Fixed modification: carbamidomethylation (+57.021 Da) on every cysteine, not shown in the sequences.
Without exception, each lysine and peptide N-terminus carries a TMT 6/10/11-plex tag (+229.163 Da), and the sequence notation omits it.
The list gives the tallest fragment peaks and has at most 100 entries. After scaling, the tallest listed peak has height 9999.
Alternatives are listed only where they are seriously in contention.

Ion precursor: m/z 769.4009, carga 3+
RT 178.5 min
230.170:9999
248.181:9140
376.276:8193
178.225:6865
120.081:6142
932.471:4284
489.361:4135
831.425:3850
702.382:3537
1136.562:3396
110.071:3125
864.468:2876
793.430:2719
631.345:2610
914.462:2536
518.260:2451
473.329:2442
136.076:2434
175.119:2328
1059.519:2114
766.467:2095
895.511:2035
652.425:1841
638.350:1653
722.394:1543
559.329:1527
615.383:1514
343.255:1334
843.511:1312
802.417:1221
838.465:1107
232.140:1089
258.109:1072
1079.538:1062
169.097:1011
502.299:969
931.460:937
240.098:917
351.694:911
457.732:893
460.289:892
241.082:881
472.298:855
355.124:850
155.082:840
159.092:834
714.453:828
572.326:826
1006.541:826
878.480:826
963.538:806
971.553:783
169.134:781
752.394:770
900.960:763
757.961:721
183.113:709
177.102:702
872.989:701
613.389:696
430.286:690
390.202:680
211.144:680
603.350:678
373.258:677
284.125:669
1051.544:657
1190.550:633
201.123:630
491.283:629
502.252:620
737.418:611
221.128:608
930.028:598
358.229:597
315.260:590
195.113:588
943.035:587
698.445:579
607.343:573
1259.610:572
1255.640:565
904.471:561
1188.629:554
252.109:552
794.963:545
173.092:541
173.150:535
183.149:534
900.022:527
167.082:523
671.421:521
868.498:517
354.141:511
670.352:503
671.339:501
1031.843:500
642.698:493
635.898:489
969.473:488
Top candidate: CQIAETFGFQENYIK (confidence 0.99)
Chemical formula: C99[13C]8H162N22[15N]2O30S
Calculated monoisotopic mass: 2305.1818 Da
Precursor mass error: -0.4 ppm
Intensity explained: 43%
Bond coverage: 13 of 14
Protein's organism: Mus musculus
Assignments:
| m/z | ion |
|---|---|
| 120.081 | imm F |
| 136.076 | imm Y |
| 230.170 | whole tag |
| 376.276 | y1+ |
| 390.202 | b1+ |
| 489.361 | y2+ |
| 518.260 | b2+ |
| 603.350 | a3+ |
| 631.345 | b3+ |
| 652.425 | y3+ |
| 702.382 | b4+ |
| 766.467 | y4+ |
| 831.425 | b5+ |
| 878.480 | y5-NH3+ |
| 895.511 | y5+ |
| 914.462 | b6-H2O+ |
| 932.471 | b6+ |
| 1006.541 | y6-NH3+ |
| 1051.544 | a7+ |
| 1079.538 | b7+ |
| 1136.562 | b8+ |

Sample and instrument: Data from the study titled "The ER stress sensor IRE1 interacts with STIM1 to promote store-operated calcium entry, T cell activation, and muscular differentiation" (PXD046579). The biological material was derived from Mus musculus. Conditions of this sample: strain: mouse embryonic fibroblasts; material: cells; medium: 25 mM glucose medium; extract: Fe-NTA phosphopeptide enrichment; mixed genotypes: IRE1 knockout and IRE1 knockout with IRE1-HA re-expression. Protease used: trypsin. Measured on Orbitrap Fusion Lumos (HCD).